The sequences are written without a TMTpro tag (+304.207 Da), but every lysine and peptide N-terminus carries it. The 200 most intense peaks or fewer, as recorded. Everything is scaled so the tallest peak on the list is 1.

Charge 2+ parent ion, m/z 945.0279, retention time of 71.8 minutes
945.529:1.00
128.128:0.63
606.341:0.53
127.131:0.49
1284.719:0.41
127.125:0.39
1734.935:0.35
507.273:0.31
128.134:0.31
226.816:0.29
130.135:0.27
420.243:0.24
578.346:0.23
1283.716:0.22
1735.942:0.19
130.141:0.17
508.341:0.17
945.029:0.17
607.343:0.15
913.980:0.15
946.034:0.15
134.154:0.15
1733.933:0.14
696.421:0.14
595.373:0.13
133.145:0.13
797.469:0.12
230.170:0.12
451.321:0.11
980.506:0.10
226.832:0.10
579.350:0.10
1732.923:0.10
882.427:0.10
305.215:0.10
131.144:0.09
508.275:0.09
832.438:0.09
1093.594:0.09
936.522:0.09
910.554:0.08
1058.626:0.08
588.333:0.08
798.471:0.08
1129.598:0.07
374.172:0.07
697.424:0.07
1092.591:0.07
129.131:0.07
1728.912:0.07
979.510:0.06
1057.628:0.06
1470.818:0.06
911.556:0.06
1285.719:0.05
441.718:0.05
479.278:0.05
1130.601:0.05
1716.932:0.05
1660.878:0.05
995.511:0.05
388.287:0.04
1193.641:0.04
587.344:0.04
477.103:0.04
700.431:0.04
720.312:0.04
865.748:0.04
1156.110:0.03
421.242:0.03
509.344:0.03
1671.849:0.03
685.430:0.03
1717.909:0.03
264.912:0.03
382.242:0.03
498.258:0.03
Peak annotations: y1 at 451.321, y2 at 508.341, y3 at 595.373, y4 at 696.421, y5 at 797.469, y6 at 910.554, y7 at 1057.628, y9 at 1283.716, b1 at 420.243, b2 at 507.273, b3 at 606.341, b5 at 832.438, b6 at 979.510, b7 at 1092.591, b8 at 1193.641, b3-H2O at 588.333, a2 at 479.278, a3 at 578.346, precursor-NH3(2+) at 936.522, precursor(2+) at 945.029, internal PEF at 374.172, cleaved tag at 305.215, reporter at 127.125, reporter at 127.131, reporter at 128.128, reporter at 128.134, reporter at 129.131, reporter at 130.135, reporter at 130.141, reporter at 131.144, reporter at 133.145, reporter at 134.154, b1 iso1 at 421.242, b2 iso1 at 508.275, y2 iso1 at 509.344, a3 iso1 at 579.350, b3 iso1 at 607.343, y4 iso1 at 697.424, y5 iso1 at 798.471, y6 iso1 at 911.556, b7 iso1 at 1093.594
Top candidate: DSVPEFLTTSGK
Conf.: 0.99
Modifications: only the fixed ones | Precursor mass error: -1.4 ppm | Explained intensity: 61% | Cleavages seen: 10 of 11 | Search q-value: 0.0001 | Source protein: YkuD domain-containing protein (Bd1176, Q6MNR2) | Position in protein: 486-497 | Precursor neutral mass: 1888.041 Da | Order taken from the database: P4-E5

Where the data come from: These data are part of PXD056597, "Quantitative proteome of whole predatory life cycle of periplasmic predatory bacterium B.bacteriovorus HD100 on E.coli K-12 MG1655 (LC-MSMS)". The sample under study is from Bdellovibrio bacteriovorus HD100. Recorded for this sample: strain: HD100 and K-12 MG1655; material: cell pellet; genotype: wild type; medium: Ca/HEPES buffer. The digest was prepared with trypsin. Acquisition instrument: Orbitrap Fusion Lumos.